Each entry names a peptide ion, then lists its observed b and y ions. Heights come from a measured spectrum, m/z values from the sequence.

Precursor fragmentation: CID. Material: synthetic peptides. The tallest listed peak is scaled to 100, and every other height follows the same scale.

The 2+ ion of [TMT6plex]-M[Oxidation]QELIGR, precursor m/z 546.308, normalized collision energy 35
458.309	100	y4
505.264	50	b2
634.307	50	b3
747.391	50	b4

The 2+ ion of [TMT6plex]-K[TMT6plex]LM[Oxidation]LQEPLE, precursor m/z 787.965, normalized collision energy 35
358.197	19	y3
487.240	4	y4
544.849	15	b5^2+
587.428	7	b1
609.370	100	b6^2+
657.896	22	b7^2+
700.512	19	b2
714.438	81	b8^2+
847.548	4	b3
960.632	7	b4
1088.690	15	b5
1217.733	37	b6

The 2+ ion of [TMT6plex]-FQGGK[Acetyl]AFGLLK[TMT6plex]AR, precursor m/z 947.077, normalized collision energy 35
377.239	35	b1
430.745	2	b6^2+
443.805	2	y6^2+
504.279	2	b7^2+
505.297	49	b2
517.340	2	y7^2+
532.790	2	b8^2+
552.858	1	y8^2+
562.319	17	b3
589.332	5	b9^2+
603.414	22	y3
619.340	17	b4
637.911	6	y9^2+
645.874	3	b10^2+
666.422	5	y10^2+
694.932	6	y11^2+
716.498	26	y4
758.962	17	y12^2+
789.446	67	b5
824.503	59	b11^2+
829.582	14	y5
860.022	33	b12^2+
860.483	100	b6
886.604	57	y6
1007.551	31	b7
1033.672	51	y7
1064.573	22	b8
1104.709	60	y8
1177.657	27	b9
1274.815	13	y9
1290.741	20	b10
1331.836	24	y10
1388.858	66	y11
1516.916	36	y12
1647.999	14	b11
1719.036	22	b12

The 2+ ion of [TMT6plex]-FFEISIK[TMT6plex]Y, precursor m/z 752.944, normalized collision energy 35
377.239	18	b1
491.295	2	y6^2+
539.339	29	y2
652.423	25	y3
653.350	14	b3
662.407	100	b7^2+
739.455	31	y4
766.434	21	b4
852.539	1	y5
853.466	17	b5
966.550	12	b6
981.582	1	y6
1128.650	30	y7